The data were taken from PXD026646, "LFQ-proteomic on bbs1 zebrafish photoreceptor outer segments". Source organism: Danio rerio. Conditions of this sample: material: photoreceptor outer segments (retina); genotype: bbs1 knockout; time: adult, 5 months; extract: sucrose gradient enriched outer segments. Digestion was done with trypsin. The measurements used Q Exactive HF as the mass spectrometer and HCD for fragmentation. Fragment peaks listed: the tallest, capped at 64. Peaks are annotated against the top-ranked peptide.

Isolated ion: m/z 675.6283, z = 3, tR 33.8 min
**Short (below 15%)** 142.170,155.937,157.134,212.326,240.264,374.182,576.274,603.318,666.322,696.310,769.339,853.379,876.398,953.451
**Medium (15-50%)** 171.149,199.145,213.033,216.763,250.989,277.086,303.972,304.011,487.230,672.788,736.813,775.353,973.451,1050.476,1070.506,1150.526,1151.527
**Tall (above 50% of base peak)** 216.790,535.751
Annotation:
m/z 487.230: y9(2+)
m/z 535.751: y10(2+)
m/z 876.398: y8
m/z 973.451: y9
m/z 1070.506: y10
Putative IDs:
#1 M(+15.99)TSETLM(+15.99)EPPPETADKTD (weak, 60%)
Observed mass: 2023.863 Da